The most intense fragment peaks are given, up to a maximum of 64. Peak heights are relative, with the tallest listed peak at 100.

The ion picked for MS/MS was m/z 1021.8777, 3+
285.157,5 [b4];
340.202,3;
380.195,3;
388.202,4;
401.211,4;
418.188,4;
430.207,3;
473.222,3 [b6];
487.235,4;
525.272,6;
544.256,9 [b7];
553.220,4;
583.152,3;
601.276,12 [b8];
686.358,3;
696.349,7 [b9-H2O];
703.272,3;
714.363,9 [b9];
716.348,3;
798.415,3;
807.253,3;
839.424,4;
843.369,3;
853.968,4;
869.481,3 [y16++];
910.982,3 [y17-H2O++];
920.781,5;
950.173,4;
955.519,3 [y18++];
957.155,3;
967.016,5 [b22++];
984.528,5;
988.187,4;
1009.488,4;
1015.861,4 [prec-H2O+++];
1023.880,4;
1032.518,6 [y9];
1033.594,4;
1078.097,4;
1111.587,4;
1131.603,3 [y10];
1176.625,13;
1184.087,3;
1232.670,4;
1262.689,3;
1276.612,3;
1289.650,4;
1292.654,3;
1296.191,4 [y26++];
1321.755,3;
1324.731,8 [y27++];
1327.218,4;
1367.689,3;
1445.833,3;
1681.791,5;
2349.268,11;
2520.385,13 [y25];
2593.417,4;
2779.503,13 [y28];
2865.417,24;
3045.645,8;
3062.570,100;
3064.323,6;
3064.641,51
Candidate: GGGLMGAGIAQVAAATGHTVVLVDQTEDILAK - 90%
PTMs: none; Elemental formula: C132H223N37O44S; Theoretical neutral mass: 3062.6070 Da; Error: +1.4 ppm; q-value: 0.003; Organism: Mus musculus

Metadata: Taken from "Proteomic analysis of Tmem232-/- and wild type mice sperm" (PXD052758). Sample origin: Mus musculus. The proteins underwent trypsin digestion. Acquisition was done on timsTOF Pro. Multiply charged fragments may be listed at their singly charged m/z, since the data were charge-deconvoluted.